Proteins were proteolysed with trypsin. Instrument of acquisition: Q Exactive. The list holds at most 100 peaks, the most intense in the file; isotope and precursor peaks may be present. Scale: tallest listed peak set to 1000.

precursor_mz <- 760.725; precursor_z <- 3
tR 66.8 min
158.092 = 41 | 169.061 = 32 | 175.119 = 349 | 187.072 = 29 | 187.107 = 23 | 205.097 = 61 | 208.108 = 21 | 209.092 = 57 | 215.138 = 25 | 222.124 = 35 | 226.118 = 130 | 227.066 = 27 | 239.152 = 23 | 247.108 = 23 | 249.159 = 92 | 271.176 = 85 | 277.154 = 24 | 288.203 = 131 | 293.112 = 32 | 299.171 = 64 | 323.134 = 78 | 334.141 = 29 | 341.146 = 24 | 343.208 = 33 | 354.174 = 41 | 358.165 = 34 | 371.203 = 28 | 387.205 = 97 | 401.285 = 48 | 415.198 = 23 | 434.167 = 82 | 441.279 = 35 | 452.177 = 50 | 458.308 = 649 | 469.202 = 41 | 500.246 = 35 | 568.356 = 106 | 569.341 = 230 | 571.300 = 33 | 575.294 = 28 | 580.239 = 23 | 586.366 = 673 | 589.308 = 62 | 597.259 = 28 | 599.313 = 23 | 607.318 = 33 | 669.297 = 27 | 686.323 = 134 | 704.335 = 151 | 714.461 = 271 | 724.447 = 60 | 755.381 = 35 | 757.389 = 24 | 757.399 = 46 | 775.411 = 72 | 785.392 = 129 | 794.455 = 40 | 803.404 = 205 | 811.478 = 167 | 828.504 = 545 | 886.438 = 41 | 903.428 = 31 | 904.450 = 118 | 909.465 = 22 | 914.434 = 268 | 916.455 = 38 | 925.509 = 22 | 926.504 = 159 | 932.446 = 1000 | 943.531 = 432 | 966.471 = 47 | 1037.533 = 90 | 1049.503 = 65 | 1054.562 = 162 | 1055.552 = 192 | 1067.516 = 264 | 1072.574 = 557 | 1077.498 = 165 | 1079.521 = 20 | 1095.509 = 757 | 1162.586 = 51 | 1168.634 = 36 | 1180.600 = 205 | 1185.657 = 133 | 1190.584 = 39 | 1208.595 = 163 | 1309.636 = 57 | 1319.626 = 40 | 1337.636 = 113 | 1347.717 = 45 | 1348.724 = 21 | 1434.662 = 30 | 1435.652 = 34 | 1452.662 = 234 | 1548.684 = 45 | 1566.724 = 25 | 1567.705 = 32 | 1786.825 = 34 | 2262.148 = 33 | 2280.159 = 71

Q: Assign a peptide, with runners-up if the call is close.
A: EGFVRDVEYIEDNKQGIIR
Match confidence: confident, 99%

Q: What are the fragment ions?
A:
* 158.092 = y1-NH3
* 169.061 = b2-H2O
* 175.119 = y1
* 187.072 = b2
* 205.097 = GF internal
* 249.159 = YI-CO internal
* 271.176 = y2-NH3
* 277.154 = YI internal
* 288.203 = y2
* 293.112 = EY internal
* 299.171 = QGI internal
* 334.141 = b3
* 371.203 = VRD internal
* 401.285 = y3
* 415.198 = b4-H2O
* 441.279 = y4-NH3
* 458.308 = y4
* 500.246 = RDVE internal
* 569.341 = y5-NH3
* 571.300 = b5-H2O
* 586.366 = y5
* 589.308 = b5
* 686.323 = b6-H2O
* 704.335 = b6
* 714.461 = y6
* 775.411 = a7
* 785.392 = b7-H2O
* 803.404 = b7
* 811.478 = y7-NH3
* 828.504 = y7
* 903.428 = b15-NH3²⁺
* 904.450 = a8
* 914.434 = b8-H2O
* 926.504 = y8-NH3
* 932.446 = b8
* 943.531 = y8
* 1054.562 = y9-H2O
* 1055.552 = y9-NH3
* 1067.516 = a9
* 1072.574 = y9
* 1077.498 = b9-H2O
* 1095.509 = b9
* 1168.634 = y10-NH3
* 1180.600 = a10
* 1185.657 = y10
* 1190.584 = b10-H2O
* 1208.595 = b10
* 1309.636 = a11
* 1319.626 = b11-H2O
* 1337.636 = b11
* 1434.662 = b12-H2O
* 1452.662 = b12
* 1548.684 = b13-H2O
* 2280.159 = precursor